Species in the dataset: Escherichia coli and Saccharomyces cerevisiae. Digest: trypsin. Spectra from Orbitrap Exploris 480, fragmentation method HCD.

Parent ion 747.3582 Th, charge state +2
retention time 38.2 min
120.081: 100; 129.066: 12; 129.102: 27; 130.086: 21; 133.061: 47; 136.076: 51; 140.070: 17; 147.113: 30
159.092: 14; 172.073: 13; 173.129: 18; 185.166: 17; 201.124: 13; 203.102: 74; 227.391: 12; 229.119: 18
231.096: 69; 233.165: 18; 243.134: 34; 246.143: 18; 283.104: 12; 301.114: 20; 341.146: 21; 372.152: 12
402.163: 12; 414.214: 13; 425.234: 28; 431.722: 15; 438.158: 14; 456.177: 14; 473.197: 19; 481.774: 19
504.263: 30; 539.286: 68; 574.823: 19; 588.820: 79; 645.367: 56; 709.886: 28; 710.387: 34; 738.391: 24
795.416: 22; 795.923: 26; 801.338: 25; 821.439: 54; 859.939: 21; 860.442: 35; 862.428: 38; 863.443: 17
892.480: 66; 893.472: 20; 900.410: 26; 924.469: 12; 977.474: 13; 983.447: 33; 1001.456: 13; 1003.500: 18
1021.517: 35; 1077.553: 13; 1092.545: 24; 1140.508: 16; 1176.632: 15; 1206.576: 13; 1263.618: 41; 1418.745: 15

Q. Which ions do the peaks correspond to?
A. y1+ +K (147.113), y4+ +DLE (504.263), y7+ +GFL (821.439), y8+ +A (892.480), y9+ +E (1021.517), y10+ +A (1092.545), y11+ +N (1206.576), y12+ +G (1263.618), b2+ +TE (231.096), b4+ +GN (402.163), b5+ +A (473.197), y1-H2O+ (129.102), y1-NH3+ (130.086), y9-H2O+ (1003.500), b5-NH3+ (456.177), a2+ (203.102), EGN-H2O internal (283.104), EGN internal (301.114), EGNA internal (372.152), immonium F (120.081)

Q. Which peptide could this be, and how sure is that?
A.
#1 TEGNAEAGFLDLEK (prob. 0.99)
Probable second peptide in the scan: LYHEEEVTVYDPQDVEFK, charge 3, m/z 747.35; its peaks: b3+ (414.214), b6+ (801.338), y7+ (862.428), b7+ (900.410), b8+ (1001.456)